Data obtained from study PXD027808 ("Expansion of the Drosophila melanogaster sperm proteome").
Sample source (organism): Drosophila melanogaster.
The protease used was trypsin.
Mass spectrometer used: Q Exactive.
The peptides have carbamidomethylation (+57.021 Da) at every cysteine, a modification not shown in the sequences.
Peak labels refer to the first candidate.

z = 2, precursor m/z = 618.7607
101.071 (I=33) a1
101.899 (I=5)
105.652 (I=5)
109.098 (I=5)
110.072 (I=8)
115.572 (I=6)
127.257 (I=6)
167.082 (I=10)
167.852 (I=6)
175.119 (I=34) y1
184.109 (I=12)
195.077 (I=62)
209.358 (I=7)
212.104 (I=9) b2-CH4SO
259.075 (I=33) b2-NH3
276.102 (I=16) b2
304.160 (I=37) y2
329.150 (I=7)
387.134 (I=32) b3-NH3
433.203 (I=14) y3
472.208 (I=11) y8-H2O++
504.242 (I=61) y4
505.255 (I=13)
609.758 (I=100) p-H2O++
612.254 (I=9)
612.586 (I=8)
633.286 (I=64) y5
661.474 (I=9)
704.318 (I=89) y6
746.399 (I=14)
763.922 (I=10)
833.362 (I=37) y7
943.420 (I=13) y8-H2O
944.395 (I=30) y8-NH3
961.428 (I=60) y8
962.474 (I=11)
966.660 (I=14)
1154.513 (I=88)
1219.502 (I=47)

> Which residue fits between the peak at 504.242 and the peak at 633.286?
The two peaks differ by 129.044; this matches glutamate (E), residue mass 129.043.

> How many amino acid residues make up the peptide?
It contains 10 residues.

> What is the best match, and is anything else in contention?
#1 QM[Oxidation]QEAEAEER, probability 99%

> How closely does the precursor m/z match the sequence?
The expected m/z is 618.7617, making the error -1.6 ppm.

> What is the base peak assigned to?
The signal at m/z 609.758 is annotated p-H2O++: the whole peptide after loss of water.

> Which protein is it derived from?
Pyruvate kinase (Pykl1, Q9VD23), residues 554 to 563; it is shared, with other genes numbering 1.

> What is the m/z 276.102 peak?
Peak m/z 276.102 -> b2: the first 2 residues (QM), charge 1+.